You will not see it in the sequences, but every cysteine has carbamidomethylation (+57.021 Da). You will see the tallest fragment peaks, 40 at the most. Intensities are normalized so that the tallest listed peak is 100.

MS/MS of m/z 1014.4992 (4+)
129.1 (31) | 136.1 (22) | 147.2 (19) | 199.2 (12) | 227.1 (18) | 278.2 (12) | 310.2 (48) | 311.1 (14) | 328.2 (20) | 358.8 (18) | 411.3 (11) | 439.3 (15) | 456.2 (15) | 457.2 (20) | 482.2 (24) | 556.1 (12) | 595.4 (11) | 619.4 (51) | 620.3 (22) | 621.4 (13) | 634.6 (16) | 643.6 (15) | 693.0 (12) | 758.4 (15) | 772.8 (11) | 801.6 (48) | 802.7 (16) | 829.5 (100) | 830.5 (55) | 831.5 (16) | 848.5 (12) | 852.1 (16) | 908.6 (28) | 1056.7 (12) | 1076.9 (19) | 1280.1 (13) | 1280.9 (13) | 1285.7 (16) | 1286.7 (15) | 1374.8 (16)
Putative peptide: VRAEYPLPETEVINYEVVTDKPWSGFNYYLGDYK (90%)
Error: +0.0 ppm
Share of listed intensity explained: 66%
Precursor neutral mass: 4053.968 Da
Order not fixed by the main ion series: V1-E4, P8-E11, N14-P22, W23-Y28, G31-D32
Matched peaks: 136.1 = imm Y; 147.2 = y1; 310.2 = y2; 358.8 = b6++; 439.3 = b4-NH3; 456.2 = b4; 482.2 = y4; 595.4 = y5; 619.4 = b5; 620.3 = b5 isotope; 643.6 = b11++; 693.0 = b12++; 758.4 = y6; 801.6 = a7; 829.5 = b7; 830.5 = b7 isotope; 848.5 = b22+++; 908.6 = b8-H2O; 1280.1 = y21++; 1285.7 = b11; 1286.7 = b11 isotope

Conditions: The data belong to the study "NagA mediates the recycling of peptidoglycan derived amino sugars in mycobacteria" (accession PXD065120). The sample was obtained from Mycolicibacterium smegmatis. Proteolysis was carried out with trypsin. Recorded on Orbitrap Fusion. Fragment tolerance: 0.5 m/z.